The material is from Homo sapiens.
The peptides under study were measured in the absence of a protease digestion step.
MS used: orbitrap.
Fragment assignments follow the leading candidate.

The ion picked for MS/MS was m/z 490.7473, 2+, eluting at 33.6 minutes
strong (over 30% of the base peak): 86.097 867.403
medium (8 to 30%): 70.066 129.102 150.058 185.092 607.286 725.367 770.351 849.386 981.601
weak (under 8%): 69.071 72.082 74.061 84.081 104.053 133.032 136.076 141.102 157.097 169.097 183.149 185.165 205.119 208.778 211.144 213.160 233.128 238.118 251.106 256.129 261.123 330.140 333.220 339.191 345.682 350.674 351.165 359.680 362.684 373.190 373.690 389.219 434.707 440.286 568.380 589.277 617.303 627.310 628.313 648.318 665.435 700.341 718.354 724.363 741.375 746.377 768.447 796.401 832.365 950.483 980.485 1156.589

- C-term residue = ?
  M, that is, methionine.

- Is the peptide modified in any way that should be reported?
  The answer is no.

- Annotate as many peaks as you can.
  150.058	y1
251.106	y2
607.286	y6
770.351	y7
867.403	y8
211.144	b2
589.277	y6-18
849.386	y8-18
183.149	a2
980.485	precursor
233.128	internal PY-28
261.123	internal PY
330.140	internal GGNT
389.219	internal PYK
617.303	internal PYKGGN
70.066	imm(P)
74.061	imm(T)
84.081	imm(K-17)
86.097	imm(L/I)
104.053	imm(M)
136.076	imm(Y)

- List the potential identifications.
  IPYKGGNTM
Certainty: secure, 99%
Next best: none close

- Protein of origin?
  Collagen alpha-1(XII) chain (COL12A1, Q99715), residues 210 to 218.

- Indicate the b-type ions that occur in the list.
  b2.

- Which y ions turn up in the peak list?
  y1, y2, y6, y7 and y8.

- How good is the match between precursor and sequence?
  The calculated m/z is 490.7471, so the error is +0.4 ppm.